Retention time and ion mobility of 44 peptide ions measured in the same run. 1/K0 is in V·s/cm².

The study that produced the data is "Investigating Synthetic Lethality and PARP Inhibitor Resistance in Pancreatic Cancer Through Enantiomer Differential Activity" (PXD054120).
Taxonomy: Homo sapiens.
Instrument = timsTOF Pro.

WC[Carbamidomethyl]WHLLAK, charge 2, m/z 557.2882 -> 1/K0 0.887, RT 35.4 min
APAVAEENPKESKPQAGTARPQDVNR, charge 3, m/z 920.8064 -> 1/K0 0.997, RT 16.0 min
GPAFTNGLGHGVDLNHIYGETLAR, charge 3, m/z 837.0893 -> 1/K0 1.056, RT 39.8 min
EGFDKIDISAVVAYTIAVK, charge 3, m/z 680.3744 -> 1/K0 0.954, RT 58.7 min
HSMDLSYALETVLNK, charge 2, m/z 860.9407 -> 1/K0 1.105, RT 46.6 min
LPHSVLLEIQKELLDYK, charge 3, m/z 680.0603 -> 1/K0 0.934, RT 47.1 min
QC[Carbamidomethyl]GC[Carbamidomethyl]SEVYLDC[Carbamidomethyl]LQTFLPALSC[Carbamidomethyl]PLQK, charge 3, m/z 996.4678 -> 1/K0 1.165, RT 58.4 min
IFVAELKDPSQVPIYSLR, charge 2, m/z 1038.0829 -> 1/K0 1.274, RT 43.2 min
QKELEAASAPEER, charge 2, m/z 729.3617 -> 1/K0 1.006, RT 15.6 min
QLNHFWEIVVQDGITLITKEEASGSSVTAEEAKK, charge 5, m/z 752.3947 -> 1/K0 0.990, RT 58.4 min
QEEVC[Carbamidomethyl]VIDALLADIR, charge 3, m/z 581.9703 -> 1/K0 0.851, RT 58.4 min
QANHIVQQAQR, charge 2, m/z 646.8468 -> 1/K0 0.945, RT 11.2 min
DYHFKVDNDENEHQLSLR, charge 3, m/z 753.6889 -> 1/K0 0.951, RT 23.7 min
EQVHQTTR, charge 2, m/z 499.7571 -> 1/K0 0.824, RT 5.8 min
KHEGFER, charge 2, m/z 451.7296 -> 1/K0 0.791, RT 6.6 min
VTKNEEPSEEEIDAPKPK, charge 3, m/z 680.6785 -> 1/K0 0.937, RT 17.8 min
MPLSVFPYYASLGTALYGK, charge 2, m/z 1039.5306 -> 1/K0 1.215, RT 56.7 min
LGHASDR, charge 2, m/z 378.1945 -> 1/K0 0.737, RT 4.7 min
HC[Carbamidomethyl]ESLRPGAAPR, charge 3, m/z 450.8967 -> 1/K0 0.792, RT 12.4 min
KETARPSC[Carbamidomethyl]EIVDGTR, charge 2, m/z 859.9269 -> 1/K0 1.045, RT 15.4 min
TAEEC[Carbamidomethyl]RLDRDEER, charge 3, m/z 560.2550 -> 1/K0 0.811, RT 13.0 min
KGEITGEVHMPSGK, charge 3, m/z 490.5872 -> 1/K0 0.809, RT 19.1 min
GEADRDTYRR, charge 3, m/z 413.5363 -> 1/K0 0.722, RT 7.2 min
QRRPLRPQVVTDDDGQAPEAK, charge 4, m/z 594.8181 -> 1/K0 0.843, RT 16.9 min
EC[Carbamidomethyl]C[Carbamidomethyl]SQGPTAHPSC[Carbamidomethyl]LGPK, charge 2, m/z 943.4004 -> 1/K0 1.102, RT 16.9 min
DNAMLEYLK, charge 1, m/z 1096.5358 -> 1/K0 1.237, RT 38.3 min
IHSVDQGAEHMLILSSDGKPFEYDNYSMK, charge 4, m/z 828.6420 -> 1/K0 1.026, RT 38.0 min
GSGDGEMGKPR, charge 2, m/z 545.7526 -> 1/K0 0.885, RT 7.3 min
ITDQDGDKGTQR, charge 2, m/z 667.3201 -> 1/K0 0.949, RT 7.3 min
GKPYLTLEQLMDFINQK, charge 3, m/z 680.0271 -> 1/K0 0.849, RT 54.6 min
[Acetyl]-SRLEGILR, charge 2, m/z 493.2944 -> 1/K0 0.839, RT 20.6 min
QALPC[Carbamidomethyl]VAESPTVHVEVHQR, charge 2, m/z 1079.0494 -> 1/K0 1.187, RT 27.5 min
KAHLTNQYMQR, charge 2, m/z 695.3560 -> 1/K0 0.980, RT 12.9 min
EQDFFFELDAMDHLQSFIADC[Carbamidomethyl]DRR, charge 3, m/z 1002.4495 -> 1/K0 1.089, RT 56.9 min
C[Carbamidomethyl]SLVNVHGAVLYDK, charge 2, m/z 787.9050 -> 1/K0 1.072, RT 29.4 min
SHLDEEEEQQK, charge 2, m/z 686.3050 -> 1/K0 0.944, RT 7.8 min
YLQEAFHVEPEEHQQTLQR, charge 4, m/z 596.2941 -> 1/K0 0.897, RT 27.4 min
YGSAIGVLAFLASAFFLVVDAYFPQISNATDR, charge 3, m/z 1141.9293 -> 1/K0 1.166, RT 58.9 min
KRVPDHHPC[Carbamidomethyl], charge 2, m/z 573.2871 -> 1/K0 0.865, RT 5.7 min
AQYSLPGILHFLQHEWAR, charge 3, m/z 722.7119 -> 1/K0 0.979, RT 53.5 min
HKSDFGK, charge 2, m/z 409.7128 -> 1/K0 0.788, RT 4.4 min
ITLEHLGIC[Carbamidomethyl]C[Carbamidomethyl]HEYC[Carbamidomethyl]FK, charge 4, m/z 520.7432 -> 1/K0 0.848, RT 33.7 min
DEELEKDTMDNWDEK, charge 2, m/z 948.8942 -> 1/K0 1.112, RT 30.2 min
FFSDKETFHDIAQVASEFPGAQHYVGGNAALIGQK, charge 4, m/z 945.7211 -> 1/K0 1.128, RT 47.6 min